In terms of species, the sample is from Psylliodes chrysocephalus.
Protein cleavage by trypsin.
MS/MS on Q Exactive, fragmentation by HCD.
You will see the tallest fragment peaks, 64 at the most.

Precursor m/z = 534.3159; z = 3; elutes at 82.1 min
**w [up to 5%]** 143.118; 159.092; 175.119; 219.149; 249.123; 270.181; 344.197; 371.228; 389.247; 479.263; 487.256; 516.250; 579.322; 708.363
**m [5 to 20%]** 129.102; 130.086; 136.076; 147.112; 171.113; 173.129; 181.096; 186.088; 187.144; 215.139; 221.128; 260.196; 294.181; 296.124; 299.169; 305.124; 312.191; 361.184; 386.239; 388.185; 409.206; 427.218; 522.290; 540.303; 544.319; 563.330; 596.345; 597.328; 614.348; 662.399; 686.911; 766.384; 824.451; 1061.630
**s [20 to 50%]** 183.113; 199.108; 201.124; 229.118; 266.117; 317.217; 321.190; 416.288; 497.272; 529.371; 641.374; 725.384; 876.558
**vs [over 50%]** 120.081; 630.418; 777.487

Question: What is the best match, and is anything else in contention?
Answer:
#1 LDPTLGQVFTIVGLK, 0.99

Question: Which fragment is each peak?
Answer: [(120.08, "imm. F"), (129.10, "y1-H2O"), (130.09, "y1-NH3"), (143.12, "int. LG-CO"), (147.11, "y1"), (171.11, "int. LG"), (181.10, "int. PT-H2O"), (186.09, "int. GQ"), (187.14, "int. TL-CO"), (199.11, "int. PT"), (201.12, "a2"), (215.14, "int. TL"), (221.13, "int. FT-CO"), (229.12, "b2"), (249.12, "int. FT"), (260.20, "y2"), (270.18, "int. IVG"), (294.18, "int. PTL-H2O"), (299.17, "int. LGQ"), (312.19, "int. PTL"), (317.22, "y3"), (371.23, "int. TIVG"), (389.25, "y7++"), (409.21, "b4-H2O"), (416.29, "y4"), (427.22, "b4"), (497.27, "int. PTLGQ"), (522.29, "b5-H2O"), (529.37, "y5"), (540.30, "b5"), (579.32, "b6-H2O"), (597.33, "b6"), (630.42, "y6"), (686.91, "y13++"), (708.36, "b7-NH3"), (725.38, "b7"), (777.49, "y7"), (824.45, "b8"), (876.56, "y8"), (1061.63, "y10")]